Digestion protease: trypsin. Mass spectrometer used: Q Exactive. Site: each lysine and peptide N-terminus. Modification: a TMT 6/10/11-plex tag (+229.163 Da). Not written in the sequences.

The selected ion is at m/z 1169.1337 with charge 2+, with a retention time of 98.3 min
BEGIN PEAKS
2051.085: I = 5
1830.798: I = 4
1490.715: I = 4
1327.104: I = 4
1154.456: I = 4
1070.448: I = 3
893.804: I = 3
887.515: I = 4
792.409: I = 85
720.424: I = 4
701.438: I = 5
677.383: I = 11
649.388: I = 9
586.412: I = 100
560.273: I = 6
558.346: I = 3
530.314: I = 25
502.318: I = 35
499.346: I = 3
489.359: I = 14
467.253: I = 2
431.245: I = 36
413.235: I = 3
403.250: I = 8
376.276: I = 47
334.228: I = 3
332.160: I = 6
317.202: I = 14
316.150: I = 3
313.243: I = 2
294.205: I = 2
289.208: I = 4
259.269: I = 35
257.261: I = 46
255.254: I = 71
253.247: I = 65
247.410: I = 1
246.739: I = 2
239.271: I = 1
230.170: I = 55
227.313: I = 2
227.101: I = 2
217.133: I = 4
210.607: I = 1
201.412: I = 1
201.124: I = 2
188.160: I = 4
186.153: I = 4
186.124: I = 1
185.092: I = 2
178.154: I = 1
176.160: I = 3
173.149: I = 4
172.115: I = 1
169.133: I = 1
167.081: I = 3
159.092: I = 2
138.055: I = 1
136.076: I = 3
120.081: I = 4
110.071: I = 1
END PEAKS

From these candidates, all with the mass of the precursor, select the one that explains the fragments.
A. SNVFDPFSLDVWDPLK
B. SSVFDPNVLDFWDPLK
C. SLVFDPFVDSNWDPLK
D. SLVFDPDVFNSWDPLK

A: SNVFDPFSLDVWDPLK. Totals of matched b and y ions: 10 for A, 6 for B, 6 for C and 6 for D.

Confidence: 99%
Matched peaks:
mz,ion
376.276,y1 +K
489.359,y2 +L
586.412,y3 +P
701.438,y4 +D
887.515,y5 +W
317.202,b1 +S
431.245,b2 +N
530.314,b3 +V
677.383,b4 +F
792.409,b5 +D
413.235,b2-H2O
289.208,a1
403.250,a2
502.318,a3
649.388,a4
201.124,SL internal
316.150,SLD internal
332.160,PFS internal
560.273,PFSLD internal
120.081,imm F
159.092,imm W
230.170,intact tag